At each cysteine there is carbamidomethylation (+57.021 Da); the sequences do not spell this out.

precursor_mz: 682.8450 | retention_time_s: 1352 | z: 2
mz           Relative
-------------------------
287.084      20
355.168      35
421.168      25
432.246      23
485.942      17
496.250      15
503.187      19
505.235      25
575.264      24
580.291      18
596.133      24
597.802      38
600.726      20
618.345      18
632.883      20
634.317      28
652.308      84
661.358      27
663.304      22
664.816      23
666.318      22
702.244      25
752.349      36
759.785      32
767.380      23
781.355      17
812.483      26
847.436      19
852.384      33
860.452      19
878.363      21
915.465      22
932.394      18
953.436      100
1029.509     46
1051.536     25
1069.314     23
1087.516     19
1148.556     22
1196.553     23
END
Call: VAGAITAEFSGDAR
How sure: 90%
Formula: C58H93N17O21; Matched intensity: 29%; Bonds covered: 6 of 13; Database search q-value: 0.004; Specificity: one end was not made by the enzyme
Peak assignments: 505.235 [y5] | 652.308 [y6] | 781.355 [y7] | 852.384 [y8] | 953.436 [y9] | 597.802 [y12++] | 860.452 [b9]

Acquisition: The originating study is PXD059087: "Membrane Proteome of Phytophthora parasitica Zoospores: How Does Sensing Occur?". Species of origin: Phytophthora nicotianae. Conditions of this sample: material: zoospore flagella membrane fraction; time: zoospore stage; medium: V8 liquid medium, then 2% water agar for 7 days, zoospores released in water; extract: membrane-enriched (Mem-PER), SDS-PAGE gel band in-gel tryptic digest. Peptides were generated by digestion with trypsin. The data come from timsTOF Pro.